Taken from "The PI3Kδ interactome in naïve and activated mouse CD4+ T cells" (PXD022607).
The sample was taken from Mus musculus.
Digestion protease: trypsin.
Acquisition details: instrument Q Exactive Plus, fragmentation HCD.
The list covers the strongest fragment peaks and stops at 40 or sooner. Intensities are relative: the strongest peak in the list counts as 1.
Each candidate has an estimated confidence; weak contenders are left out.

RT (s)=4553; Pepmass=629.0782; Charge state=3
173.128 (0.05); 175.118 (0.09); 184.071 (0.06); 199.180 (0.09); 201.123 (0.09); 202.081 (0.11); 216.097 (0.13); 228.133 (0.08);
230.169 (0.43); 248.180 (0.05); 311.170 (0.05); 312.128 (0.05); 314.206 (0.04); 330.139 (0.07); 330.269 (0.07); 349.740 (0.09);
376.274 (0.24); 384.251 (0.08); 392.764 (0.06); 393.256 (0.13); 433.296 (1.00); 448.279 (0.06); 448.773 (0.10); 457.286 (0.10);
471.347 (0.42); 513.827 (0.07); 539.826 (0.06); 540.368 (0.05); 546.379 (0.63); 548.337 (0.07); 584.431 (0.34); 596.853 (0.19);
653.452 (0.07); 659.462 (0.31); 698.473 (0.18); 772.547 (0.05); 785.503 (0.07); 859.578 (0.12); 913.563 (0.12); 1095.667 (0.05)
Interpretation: K[TMT6plex]LINSQISLLIGK[TMT6plex] (prob. 0.98)
Modified residues: a TMT 6/10/11-plex tag on K1 and a TMT 6/10/11-plex tag on K13
Molecular formula: C81[13C]8H159N19[15N]2O22
Monoisotopic mass: 1884.2178 Da
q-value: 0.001
Protein match: Phosphatidylinositol 4,5-bisphosphate 3-kinase catalytic subunit delta isoform (Pik3cd, O35904)
Protein positions: 111-123
Taxon: Mus musculus
Observed mass: 1884.213 Da
Residues the ladder does not order: K1-L2
Ions assigned: int IS-CO = 173.128 | int NS-H2O = 184.071 | int IS = 201.123 | int NS = 202.081 | int SQ = 216.097 | int IN = 228.133 | cleaved tag = 230.169 | int NSQ-H2O = 312.128 | int ISL = 314.206 | int NSQ = 330.139 | a1 = 330.269 | b4^2+ = 349.740 | y1 = 376.274 | b5-H2O^2+ = 384.251 | b5^2+ = 393.256 | y2 = 433.296 | b6-H2O^2+ = 448.279 | b6-NH3^2+ = 448.773 | b6^2+ = 457.286 | b2 = 471.347 | b7^2+ = 513.827 | y3 = 546.379 | b8-H2O^2+ = 548.337 | b3 = 584.431 | y4 = 659.462 | b4 = 698.473 | y5 = 772.547 | b5 = 785.503 | y6 = 859.578 | b6 = 913.563 | b8-H2O = 1095.667